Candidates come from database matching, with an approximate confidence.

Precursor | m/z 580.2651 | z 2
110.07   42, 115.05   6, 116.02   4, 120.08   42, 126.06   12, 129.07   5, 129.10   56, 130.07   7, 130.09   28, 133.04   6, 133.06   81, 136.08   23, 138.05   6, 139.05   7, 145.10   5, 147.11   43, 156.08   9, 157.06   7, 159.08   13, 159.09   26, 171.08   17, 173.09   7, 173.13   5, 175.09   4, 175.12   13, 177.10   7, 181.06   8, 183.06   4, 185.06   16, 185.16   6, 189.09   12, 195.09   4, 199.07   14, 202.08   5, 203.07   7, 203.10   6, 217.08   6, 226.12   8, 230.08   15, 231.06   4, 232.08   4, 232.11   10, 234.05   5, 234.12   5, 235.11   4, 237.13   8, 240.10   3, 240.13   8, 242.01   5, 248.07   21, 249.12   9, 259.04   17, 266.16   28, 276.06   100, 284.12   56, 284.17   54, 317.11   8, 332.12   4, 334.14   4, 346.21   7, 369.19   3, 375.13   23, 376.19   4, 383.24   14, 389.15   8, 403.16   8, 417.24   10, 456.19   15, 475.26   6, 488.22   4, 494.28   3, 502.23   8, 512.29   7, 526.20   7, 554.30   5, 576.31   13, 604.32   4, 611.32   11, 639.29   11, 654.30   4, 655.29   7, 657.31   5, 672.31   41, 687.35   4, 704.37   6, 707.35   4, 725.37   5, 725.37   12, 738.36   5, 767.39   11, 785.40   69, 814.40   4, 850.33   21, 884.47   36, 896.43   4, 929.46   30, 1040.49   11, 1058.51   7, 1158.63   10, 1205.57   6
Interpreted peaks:
- imm H, 110.07
- y1-H2O+, 129.10
- y1-NH3+, 130.09
- imm C(cam), 133.04
- y1+, 147.11
- a2+, 248.07
- y2-H2O+, 266.16
- b2+, 276.06
- y2+, 284.17
- b3+, 375.13
- y3+, 383.24
- internal C[Carbamidomethyl]EV, 389.15
- internal LC[Carbamidomethyl]E, 403.16
- b4+, 488.22
- y4-H2O+, 494.28
- internal VLC[Carbamidomethyl]E, 502.23
- y4+, 512.29
- internal C[Carbamidomethyl]EVH, 526.20
- y5-H2O+, 654.30
- y5+, 672.31
- y6-H2O+, 767.39
- y6+, 785.40
- y7+, 884.47
Plausible peptides:
#1 DC[Carbamidomethyl]VLC[Carbamidomethyl]EVHK - very high, 99%
Elemental formula: C47H78N14O16S2
Calculated monoisotopic mass: 1158.5162 Da
Precursor mass error: -0.4 ppm
Bonds covered: 7 of 8
Measured neutral mass: 1158.516 Da
Order taken from the database: D1-C2

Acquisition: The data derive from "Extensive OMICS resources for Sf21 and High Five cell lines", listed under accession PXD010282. Organisms in this study: Spodoptera frugiperda and Trichoplusia ni. Recorded for this sample: strain: Sf21; material: cells; extract: tryptic peptides, high pH reversed-phase prefractionated; method: MaxQuant Andromeda peak list, HCD FTMS. Protease for the digest: trypsin. Where isotope peaks gave a fragment's charge, it was converted to its singly charged m/z.